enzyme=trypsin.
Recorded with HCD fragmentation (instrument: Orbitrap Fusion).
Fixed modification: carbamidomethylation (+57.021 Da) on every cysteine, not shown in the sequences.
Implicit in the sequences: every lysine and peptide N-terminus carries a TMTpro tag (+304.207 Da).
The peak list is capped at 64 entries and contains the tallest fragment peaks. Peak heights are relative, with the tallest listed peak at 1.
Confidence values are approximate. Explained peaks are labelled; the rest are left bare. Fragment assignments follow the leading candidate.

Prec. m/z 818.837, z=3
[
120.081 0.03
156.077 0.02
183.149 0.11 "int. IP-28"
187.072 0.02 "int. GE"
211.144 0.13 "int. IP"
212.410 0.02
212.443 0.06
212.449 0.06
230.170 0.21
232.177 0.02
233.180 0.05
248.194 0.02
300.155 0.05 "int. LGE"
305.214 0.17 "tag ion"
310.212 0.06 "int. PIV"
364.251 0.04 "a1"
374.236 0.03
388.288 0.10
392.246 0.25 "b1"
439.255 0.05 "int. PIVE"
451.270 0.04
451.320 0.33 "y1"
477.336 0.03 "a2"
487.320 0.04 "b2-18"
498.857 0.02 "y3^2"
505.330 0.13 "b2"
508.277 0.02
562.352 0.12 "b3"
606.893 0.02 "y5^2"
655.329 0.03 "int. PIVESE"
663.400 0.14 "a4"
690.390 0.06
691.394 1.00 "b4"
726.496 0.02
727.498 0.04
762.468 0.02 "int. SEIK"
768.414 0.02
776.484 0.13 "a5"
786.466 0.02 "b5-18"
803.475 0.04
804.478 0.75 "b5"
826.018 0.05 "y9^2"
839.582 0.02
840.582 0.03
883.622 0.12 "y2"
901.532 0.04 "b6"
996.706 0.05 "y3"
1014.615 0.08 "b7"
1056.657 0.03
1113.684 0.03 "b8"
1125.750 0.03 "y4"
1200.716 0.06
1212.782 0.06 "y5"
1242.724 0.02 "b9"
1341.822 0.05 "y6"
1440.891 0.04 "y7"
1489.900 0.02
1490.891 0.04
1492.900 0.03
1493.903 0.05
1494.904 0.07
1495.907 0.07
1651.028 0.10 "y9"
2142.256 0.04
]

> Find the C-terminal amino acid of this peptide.
Lysine (K)

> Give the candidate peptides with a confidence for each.
SLGEIPIVESEIKK, very strong, 99%

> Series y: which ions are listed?
y1, y2, y3, y4, y5, y6, y7 and y9.

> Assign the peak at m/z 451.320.
Identity of m/z 451.320: y1 - the last residue (K), charge 1+.

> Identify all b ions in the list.
b1, b2, b3, b4, b5, b6, b7, b8 and b9.

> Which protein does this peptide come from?
Coatomer subunit beta (Copb1, P23514), residues 482 to 495.